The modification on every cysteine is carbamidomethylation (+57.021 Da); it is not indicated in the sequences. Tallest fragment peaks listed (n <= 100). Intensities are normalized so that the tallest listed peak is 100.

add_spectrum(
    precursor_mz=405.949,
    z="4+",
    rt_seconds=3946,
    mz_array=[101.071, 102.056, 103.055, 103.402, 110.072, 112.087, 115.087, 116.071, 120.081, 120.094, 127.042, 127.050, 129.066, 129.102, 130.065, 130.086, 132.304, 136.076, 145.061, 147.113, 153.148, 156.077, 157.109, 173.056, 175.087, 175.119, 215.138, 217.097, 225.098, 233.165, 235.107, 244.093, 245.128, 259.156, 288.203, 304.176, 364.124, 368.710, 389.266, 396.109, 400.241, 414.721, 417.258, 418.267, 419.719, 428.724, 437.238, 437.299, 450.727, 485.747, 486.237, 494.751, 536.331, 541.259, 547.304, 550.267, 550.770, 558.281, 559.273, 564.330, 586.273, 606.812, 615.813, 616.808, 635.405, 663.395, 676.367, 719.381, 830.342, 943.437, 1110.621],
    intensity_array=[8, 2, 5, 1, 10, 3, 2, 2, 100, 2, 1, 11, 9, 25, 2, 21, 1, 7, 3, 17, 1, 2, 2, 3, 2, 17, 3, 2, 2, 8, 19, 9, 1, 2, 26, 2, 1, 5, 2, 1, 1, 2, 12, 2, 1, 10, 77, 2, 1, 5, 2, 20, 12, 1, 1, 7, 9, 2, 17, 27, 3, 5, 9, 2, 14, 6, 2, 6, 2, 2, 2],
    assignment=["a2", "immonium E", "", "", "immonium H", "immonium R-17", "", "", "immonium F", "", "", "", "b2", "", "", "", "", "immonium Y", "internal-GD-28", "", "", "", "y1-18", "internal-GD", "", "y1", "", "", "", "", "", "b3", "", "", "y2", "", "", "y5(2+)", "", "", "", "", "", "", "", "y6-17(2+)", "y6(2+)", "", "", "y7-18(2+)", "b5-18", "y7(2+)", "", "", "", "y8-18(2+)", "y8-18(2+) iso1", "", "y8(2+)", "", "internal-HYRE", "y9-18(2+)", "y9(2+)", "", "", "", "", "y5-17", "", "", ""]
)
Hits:
1. AGDFLEN[Deamidated]HYRELR, probability 99%
PTMs: deamidation on N7
Elemental formula: C71H105N21O23
Calculated monoisotopic mass: 1619.7692 Da
Bonds covered: 9 of 12
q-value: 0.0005
Protein match: Complement C3 (C3, Q2UVX4)
Position in protein: 1171-1183
Protein's organism: Bos taurus
Neutral mass: 1619.767 Da
Order not shown by the fragments: A1-G2, Y9-E11

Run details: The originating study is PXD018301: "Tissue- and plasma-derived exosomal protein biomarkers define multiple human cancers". The study covers Homo sapiens and Mus musculus. The study profiles the proteome of exosomes and exomeres from cancer cell lines, tissue explants, plasma and other bodily fluids to find pan-exosome markers and cancer-specific exosomal protein biomarkers. Experimental condition: material: exosomes from cell culture supernatant; extract: sequential ultracentrifugation, tryptic digest. Enzymatic digestion was performed using trypsin. These are HCD spectra.